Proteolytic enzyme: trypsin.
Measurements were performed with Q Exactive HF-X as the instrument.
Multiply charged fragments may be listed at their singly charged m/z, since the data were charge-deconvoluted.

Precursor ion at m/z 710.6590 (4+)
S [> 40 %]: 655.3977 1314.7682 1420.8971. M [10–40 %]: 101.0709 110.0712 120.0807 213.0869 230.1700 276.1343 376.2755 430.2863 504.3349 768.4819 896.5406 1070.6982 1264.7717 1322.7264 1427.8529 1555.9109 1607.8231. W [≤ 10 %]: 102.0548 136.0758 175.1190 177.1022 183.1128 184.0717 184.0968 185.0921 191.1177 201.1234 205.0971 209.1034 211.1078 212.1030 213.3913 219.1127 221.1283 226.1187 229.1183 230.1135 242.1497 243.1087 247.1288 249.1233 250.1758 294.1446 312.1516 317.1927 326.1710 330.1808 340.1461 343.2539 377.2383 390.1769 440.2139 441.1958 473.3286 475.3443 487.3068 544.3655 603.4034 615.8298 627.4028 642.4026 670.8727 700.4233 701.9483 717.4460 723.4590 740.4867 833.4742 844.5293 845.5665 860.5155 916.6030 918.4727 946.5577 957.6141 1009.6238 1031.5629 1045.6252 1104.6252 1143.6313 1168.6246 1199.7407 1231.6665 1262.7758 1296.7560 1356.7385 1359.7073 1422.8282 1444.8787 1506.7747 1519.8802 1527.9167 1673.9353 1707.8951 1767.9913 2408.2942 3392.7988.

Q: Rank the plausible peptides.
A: {"(tmt)-K(tmt)QELIEDLQPDINQNVQK(tmt)": "high"}

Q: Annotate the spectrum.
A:
376.2755 y1
504.3349 y2
603.4034 y3
717.4460 y4
844.5293 b3
957.6141 b4
1070.6982 b5
1199.7407 b6
1314.7682 b7
1427.8529 b8
1555.9109 b9
1767.9913 b11
487.3068 y2-NH3
700.4233 y4-NH3
1296.7560 b7-H2O
1527.9167 a9
326.1710 internal PDI
440.2139 internal PDIN
101.0709 immonium Q
102.0548 immonium E
230.1700 intact tag

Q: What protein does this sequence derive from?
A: Protein Hook homolog 1 (HOOK1, Q9UJC3), residues 567 to 584.

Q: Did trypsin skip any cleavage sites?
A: 1 altogether: after K1.

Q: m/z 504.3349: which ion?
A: m/z 504.3349 = y2; the last 2 residues (QK), charge 1+.